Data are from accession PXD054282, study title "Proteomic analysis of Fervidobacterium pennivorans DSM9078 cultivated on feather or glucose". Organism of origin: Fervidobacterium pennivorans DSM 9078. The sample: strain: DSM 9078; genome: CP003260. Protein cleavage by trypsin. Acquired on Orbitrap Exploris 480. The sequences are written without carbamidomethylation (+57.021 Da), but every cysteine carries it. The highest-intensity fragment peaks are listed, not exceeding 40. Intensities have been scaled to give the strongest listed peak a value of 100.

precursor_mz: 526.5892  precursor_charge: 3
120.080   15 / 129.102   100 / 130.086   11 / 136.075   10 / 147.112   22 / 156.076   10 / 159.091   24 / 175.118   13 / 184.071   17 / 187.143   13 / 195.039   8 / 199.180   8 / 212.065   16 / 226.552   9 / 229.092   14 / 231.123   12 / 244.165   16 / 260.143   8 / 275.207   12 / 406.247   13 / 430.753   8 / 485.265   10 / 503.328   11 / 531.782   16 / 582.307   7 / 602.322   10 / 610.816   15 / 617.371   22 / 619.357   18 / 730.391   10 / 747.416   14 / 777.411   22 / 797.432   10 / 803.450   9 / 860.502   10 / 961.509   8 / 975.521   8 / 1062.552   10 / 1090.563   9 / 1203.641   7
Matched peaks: 129.102 (y1-H2O); 130.086 (y1-NH3); 147.112 (y1); 212.065 (b2-NH3); 229.092 (b2); 275.207 (y2); 406.247 (y3); 430.753 (y7^2); 531.782 (y9^2); 582.307 (y10^2); 610.816 (y11^2); 619.357 (y5); 730.391 (y6-NH3); 747.416 (y6); 860.502 (y7); 975.521 (y8); 1062.552 (y9)
Ranking: {"NNEGTSDLQNVMKK": "very strong, 99%"}
Modifications: none; Explained intensity: 52%; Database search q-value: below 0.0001; From protein: Archease protein family (DUF101/UPF0211) (Ferpe_0998, H9UC64); Species: Fervidobacterium pennivorans; Specificity: one end was not made by the enzyme; Residues the ladder does not order: N10-V11